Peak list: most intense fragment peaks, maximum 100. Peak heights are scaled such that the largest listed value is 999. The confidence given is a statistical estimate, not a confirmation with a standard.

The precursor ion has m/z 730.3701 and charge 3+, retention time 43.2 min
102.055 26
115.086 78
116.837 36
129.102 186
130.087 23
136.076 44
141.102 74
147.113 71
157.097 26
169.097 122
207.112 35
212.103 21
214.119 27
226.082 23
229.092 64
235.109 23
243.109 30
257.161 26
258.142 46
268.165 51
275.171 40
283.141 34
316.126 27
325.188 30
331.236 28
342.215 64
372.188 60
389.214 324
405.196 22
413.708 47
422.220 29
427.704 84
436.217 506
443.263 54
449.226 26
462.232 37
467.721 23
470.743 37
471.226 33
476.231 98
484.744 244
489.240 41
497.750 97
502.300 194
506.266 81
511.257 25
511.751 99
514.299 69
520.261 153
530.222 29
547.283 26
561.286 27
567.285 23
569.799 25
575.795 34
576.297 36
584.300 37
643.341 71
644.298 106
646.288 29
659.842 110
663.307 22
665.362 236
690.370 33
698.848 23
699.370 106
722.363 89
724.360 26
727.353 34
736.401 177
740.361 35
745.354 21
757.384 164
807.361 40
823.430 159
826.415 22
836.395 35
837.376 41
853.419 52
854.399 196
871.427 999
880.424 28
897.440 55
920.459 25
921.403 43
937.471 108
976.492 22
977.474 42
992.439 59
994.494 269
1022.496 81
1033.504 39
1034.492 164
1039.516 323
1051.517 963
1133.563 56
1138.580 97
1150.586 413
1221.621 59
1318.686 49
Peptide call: KNVTAENNPAVGGNSAYINQK (confidence 99%)
Modified residues: none
Molecular formula: C92H149N29O33
Mass error: +0.6 ppm
Order not shown by the fragments: K1-V3
Interpreted peaks: imm. E (102.055); y1-H2O (129.102); y1-NH3 (130.087); imm. Y (136.076); int. PA-CO (141.102); y1 (147.113); int. VG (157.097); int. PA (169.097); int. AY-CO (207.112); int. NP (212.103); int. NV (214.119); int. NN (229.092); int. AY (235.109); int. NQ (243.109); y2-H2O (257.161); y2-NH3 (258.142); int. PAV (268.165); y2 (275.171); int. NPA (283.141); int. GGNS (316.126); b3-NH3 (325.188); b3 (342.215); y3-NH3 (372.188); y3 (389.214); b8-NH3^2 (427.704); b8^2 (436.217); b4 (443.263); int. AYIN (462.232); b9-NH3^2 (476.231); b9^2 (484.744); y9-NH3^2 (489.240); y9^2 (497.750); y4 (502.300); b10-H2O^2 (511.257); b10-NH3^2 (511.751); b5 (514.299); b10^2 (520.261); b11-NH3^2 (561.286); y11-NH3^2 (567.285); b11^2 (569.799); y11^2 (575.795); y11^2 iso1 (576.297); b6 (643.341); y13^2 (659.842); y5 (665.362); parent-H2O^3 (724.360); b15^2 (727.353); y6 (736.401); b7-NH3 (740.361); b7 (757.384); y7 (823.430); b8-H2O (853.419); b8-NH3 (854.399); b8 (871.427); y8 (937.471); y9-H2O (976.492); y9-NH3 (977.474); y9 (994.494); b10-NH3 (1022.496); y10-H2O (1033.504); y10-NH3 (1034.492); b10 (1039.516); y10 (1051.517); y11-NH3 (1133.563); b11 (1138.580); y11 (1150.586); y12 (1221.621); y13 (1318.686)

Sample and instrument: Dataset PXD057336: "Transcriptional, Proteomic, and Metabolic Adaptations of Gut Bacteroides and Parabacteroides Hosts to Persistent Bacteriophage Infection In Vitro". The sample was digested using trypsin. Fragmentation: HCD; instrument: Orbitrap Exploris 480.